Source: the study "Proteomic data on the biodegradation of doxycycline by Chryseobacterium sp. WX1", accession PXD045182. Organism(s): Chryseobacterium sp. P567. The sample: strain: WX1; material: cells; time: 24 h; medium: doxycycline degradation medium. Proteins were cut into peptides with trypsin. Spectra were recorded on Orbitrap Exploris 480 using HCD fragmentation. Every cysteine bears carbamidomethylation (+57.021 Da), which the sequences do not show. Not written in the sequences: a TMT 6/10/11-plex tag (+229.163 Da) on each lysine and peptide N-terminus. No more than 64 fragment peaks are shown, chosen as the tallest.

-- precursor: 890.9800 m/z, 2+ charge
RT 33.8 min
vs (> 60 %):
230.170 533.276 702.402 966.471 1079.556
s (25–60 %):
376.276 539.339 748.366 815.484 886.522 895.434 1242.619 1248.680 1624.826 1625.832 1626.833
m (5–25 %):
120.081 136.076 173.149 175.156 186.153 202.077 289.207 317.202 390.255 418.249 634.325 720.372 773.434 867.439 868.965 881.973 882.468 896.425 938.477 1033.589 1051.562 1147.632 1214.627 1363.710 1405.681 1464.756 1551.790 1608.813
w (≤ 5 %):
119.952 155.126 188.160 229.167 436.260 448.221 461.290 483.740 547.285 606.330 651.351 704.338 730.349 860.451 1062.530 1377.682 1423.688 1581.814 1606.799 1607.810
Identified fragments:
y1: 376.276
y2: 539.339
y3: 702.402
y4: 815.484
y5: 886.522
y6: 1033.589
y7: 1147.632
y8: 1248.680
y9: 1363.710
y10: 1464.756
b1: 317.202
b2: 418.249
b3: 533.276
b4: 634.325
b5: 748.366
b6: 895.434
b7: 966.471
b8: 1079.556
b9: 1242.619
b10: 1405.681
b5-H2O: 730.349
b8-NH3: 1062.530
a1: 289.207
a2: 390.255
a4: 606.330
a5: 720.372
a6: 867.439
a7: 938.477
a8: 1051.562
a9: 1214.627
a10: 1377.682
p-H2O++: 881.973
p-NH3++: 882.468
immonium F: 120.081
immonium Y: 136.076
whole tag: 230.170
First choice: STDTNFALYYK 99%
PTMs: only the fixed ones; Formula: C77[13C]8H127N15[15N]2O24; Theoretical neutral mass: 1779.9449 Da; Bond coverage: 10 of 10; Precursor neutral mass: 1779.945 Da; Residues the ladder does not order: none